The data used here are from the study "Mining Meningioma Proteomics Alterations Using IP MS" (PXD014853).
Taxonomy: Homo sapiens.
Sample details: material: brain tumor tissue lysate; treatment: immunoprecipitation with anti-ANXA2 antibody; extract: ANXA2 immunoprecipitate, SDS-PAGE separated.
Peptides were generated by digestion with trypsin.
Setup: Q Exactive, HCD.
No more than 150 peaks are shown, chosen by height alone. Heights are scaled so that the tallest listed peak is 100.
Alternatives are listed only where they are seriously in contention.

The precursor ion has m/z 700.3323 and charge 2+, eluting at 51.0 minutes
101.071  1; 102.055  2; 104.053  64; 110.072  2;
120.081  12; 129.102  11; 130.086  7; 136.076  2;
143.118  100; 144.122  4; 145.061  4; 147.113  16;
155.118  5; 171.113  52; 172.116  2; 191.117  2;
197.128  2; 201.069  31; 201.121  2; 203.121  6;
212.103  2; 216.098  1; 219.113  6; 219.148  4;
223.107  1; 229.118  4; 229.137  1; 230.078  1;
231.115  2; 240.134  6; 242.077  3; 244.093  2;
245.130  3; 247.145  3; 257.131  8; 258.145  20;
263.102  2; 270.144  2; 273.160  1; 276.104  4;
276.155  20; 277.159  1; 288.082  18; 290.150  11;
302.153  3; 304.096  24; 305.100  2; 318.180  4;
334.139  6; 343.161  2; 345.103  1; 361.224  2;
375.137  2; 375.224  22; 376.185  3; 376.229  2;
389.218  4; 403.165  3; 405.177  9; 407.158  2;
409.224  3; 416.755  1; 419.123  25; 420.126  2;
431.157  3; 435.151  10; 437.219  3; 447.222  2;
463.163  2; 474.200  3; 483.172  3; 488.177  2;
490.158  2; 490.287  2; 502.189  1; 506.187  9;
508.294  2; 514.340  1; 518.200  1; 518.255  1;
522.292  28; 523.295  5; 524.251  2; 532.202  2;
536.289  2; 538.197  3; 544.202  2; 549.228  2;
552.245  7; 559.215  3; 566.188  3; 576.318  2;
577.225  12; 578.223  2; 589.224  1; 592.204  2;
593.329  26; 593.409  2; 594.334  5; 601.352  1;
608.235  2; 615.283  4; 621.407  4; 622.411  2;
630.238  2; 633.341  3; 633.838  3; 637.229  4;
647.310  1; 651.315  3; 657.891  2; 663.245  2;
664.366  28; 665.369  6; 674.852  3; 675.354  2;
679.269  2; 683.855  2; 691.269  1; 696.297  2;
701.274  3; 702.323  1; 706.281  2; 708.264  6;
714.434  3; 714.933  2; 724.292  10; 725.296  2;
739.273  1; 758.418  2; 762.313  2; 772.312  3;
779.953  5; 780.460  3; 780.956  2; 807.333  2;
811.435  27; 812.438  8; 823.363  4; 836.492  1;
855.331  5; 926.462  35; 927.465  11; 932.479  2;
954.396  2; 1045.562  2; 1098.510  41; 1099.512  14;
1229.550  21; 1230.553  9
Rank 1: AVMD(cam)DFAAFVEK
Match confidence: 90%
Could also be: n/a
Formula: C63H94N14O20S
Bond coverage: 10 of 11
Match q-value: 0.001
Taxon: Homo sapiens
Measured neutral mass: 1398.650 Da
Order not shown by the fragments: A1-V2
Peaks accounted for: 147.113 y1, 276.155 y2, 375.224 y3, 522.292 y4, 593.329 y5, 664.366 y6, 811.435 y7, 926.462 y8, 1098.510 y9, 1229.550 y10, 615.283 y10++, 171.113 b2, 302.153 b3, 474.200 b4, 589.224 b5, 807.333 b7, 129.102 y1-H2O, 130.086 y1-NH3, 258.145 y2-H2O, 143.118 a2, 191.117 int FA-CO, 201.121 int VE-CO, 203.121 int VM-CO, 219.113 int FA, 219.148 int FV-CO, 229.118 int VE, 231.115 int VM, 247.145 int FV, 263.102 int DF, 288.082 int D(cam)D, 290.150 int FAA, 304.096 int MD(cam), 318.180 int AFV, 334.139 int DFA, 376.185 int FVE, 389.218 int AAFV, 403.165 int VMD(cam), 405.177 int DFAA, 419.123 int MD(cam)D, 435.151 int D(cam)DF, 437.219 int FAAF, 447.222 int AFVE, 506.187 int D(cam)DFA, 566.188 int MD(cam)DF, 102.055 immonium E, 104.053 immonium M, 120.081 immonium F, 144.122 a2 iso1, 172.116 b2 iso1, 277.159 y2 iso1, 305.100 int MD(cam) iso1, 376.229 y3 iso1, 420.126 int MD(cam)D iso1, 523.295 y4 iso1, 594.334 y5 iso1, 665.369 y6 iso1, 812.438 y7 iso1, 927.465 y8 iso1, 1099.512 y9 iso1, 1230.553 y10 iso1